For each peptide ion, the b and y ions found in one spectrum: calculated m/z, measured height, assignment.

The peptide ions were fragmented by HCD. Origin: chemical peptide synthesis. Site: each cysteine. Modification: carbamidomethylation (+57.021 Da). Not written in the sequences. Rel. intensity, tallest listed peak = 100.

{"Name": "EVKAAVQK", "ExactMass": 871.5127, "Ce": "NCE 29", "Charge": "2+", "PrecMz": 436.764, "ions": [[147.113, 100.0, "y1"], [322.708, 19.5, "y6++"], [372.242, 24.1, "y7++"], [428.250, 78.4, "b4"], [516.314, 56.3, "y5"], [644.409, 22.3, "y6"]]}

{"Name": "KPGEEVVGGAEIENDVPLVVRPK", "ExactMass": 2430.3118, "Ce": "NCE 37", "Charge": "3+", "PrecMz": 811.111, "ions": [[147.113, 1.4, "y1"], [226.155, 5.0, "b2"], [244.166, 4.4, "y2"], [283.176, 0.4, "b3"], [356.247, 0.5, "y6++"], [400.267, 5.0, "y3"], [404.774, 10.3, "y7++"], [412.219, 1.8, "b4"], [427.224, 0.9, "b9++"], [454.308, 0.7, "y8++"], [462.743, 1.7, "b10++"], [499.335, 9.5, "y4"], [527.264, 5.3, "b11++"], [541.262, 2.9, "b5"], [583.806, 0.8, "b12++"], [598.404, 18.0, "y5"], [640.330, 8.6, "b6"], [711.488, 12.2, "y6"], [739.398, 11.9, "b7"], [762.862, 2.1, "b15++"], [796.420, 4.2, "b8"], [808.540, 100.0, "y7"], [853.441, 7.6, "b9"], [896.502, 2.4, "y17++"], [907.609, 11.9, "y8"], [924.479, 14.4, "b10"], [1022.636, 4.9, "y9"], [1053.521, 35.5, "b11"], [1136.679, 7.1, "y10"], [1166.605, 6.9, "b12"], [1265.721, 5.9, "y11"], [1295.648, 2.6, "b13"], [1378.805, 1.2, "y12"], [1524.718, 3.5, "b15"]]}

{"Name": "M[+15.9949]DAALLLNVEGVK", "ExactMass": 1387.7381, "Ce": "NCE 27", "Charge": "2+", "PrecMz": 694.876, "ions": [[147.113, 8.3, "y1"], [263.070, 77.1, "b2"], [303.203, 15.1, "y3"], [334.107, 100.0, "b3"], [405.144, 69.4, "b4"], [432.245, 13.2, "y4"], [492.808, 0.9, "y9++"], [518.228, 33.1, "b5"], [528.327, 0.2, "y10++"], [531.314, 7.5, "y5"], [563.845, 0.3, "y11++"], [631.312, 18.1, "b6"], [645.357, 38.3, "y6"], [744.396, 5.0, "b7"], [758.441, 71.1, "y7"], [858.439, 1.6, "b8"], [871.525, 83.9, "y8"], [957.507, 1.7, "b9"], [984.609, 62.6, "y9"], [1055.646, 50.1, "y10"], [1086.550, 0.9, "b10"], [1126.683, 18.8, "y11"], [1143.571, 0.8, "b11"], [1241.710, 4.7, "y12"]]}

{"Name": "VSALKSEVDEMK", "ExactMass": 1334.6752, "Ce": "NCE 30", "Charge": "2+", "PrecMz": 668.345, "ions": [[147.113, 39.8, "y1"], [187.108, 15.1, "b2"], [258.145, 46.2, "b3"], [278.153, 51.0, "y2"], [371.229, 17.4, "b4"], [407.196, 18.3, "y3"], [483.234, 14.8, "y8++"], [499.324, 2.7, "b5"], [522.223, 11.1, "y4"], [539.776, 22.1, "y9++"], [575.295, 45.7, "y10++"], [586.356, 7.1, "b6"], [618.811, 77.4, "y11++"], [621.291, 11.6, "y5"], [715.398, 8.7, "b7"], [750.334, 11.7, "y6"], [814.467, 3.8, "b8"], [837.366, 100.0, "y7"], [929.494, 13.1, "b9"], [965.461, 69.5, "y8"], [1058.536, 20.9, "b10"], [1078.545, 16.8, "y9"], [1149.582, 14.1, "y10"], [1189.577, 7.0, "b11"], [1236.614, 6.6, "y11"]]}

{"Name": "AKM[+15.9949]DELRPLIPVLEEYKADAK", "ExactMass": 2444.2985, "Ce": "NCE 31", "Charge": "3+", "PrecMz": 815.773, "ions": [[147.113, 17.8, "y1"], [200.139, 48.1, "b2"], [218.150, 66.8, "y2"], [333.177, 9.6, "y3"], [347.175, 9.4, "b3"], [404.214, 19.4, "y4"], [430.718, 8.8, "b7++"], [462.202, 6.3, "b4"], [477.232, 4.7, "y8++"], [479.245, 3.7, "b8++"], [532.309, 11.5, "y5"], [533.774, 15.5, "y9++"], [535.787, 51.6, "b9++"], [583.309, 4.1, "y10++"], [591.244, 5.8, "b5"], [592.329, 80.1, "b10++"], [631.835, 100.0, "y11++"], [640.855, 32.4, "b11++"], [688.377, 3.5, "y12++"], [690.389, 28.3, "b12++"], [695.372, 24.1, "y6"], [746.931, 11.9, "b13++"], [793.445, 3.1, "y14++"], [811.453, 10.2, "b14++"], [824.415, 21.9, "y7"], [860.429, 10.7, "b7"], [871.496, 6.4, "y15++"], [875.974, 5.1, "b15++"], [928.038, 10.7, "y16++"], [953.457, 46.5, "y8"], [957.506, 9.0, "b16++"], [992.559, 9.9, "y17++"], [1050.073, 28.9, "y18++"], [1066.542, 55.8, "y9"], [1070.566, 8.6, "b9"], [1114.585, 28.4, "b19++"], [1123.590, 51.1, "y19++"], [1165.610, 14.0, "y10"], [1183.650, 71.1, "b10"], [1262.663, 73.5, "y11"], [1379.771, 5.9, "b12"]]}

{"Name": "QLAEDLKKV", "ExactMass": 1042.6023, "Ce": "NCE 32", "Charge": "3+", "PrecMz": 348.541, "ions": [[118.086, 21.4, "y1"], [242.150, 4.8, "b2"], [244.184, 83.4, "y4++"], [246.181, 100.0, "y2"], [301.697, 13.0, "y5++"], [313.187, 3.0, "b3"], [366.219, 18.3, "y6++"], [374.276, 94.7, "y3"], [401.737, 51.4, "y7++"], [463.769, 15.2, "b8++"], [487.360, 27.5, "y4"], [602.387, 47.4, "y5"], [731.430, 21.3, "y6"], [802.467, 8.7, "y7"]]}

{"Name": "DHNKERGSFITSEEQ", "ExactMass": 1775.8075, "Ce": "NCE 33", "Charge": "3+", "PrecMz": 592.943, "ions": [[127.050, 0.2, "b2++"], [147.076, 100.0, "y1"], [253.093, 55.2, "b2"], [276.119, 6.9, "y2"], [367.136, 8.8, "b3"], [405.162, 0.5, "y3"], [462.718, 1.5, "b8++"], [492.194, 0.6, "y4"], [495.231, 1.6, "b4"], [536.252, 19.1, "b9++"], [592.794, 27.6, "b10++"], [624.274, 0.9, "b5"], [643.318, 21.4, "b11++"], [686.834, 16.5, "b12++"], [751.355, 22.7, "b13++"], [780.375, 1.4, "b6"], [815.876, 12.4, "b14++"], [924.428, 0.8, "b8"], [1071.497, 3.3, "b9"], [1184.581, 2.9, "b10"], [1285.628, 0.6, "b11"]]}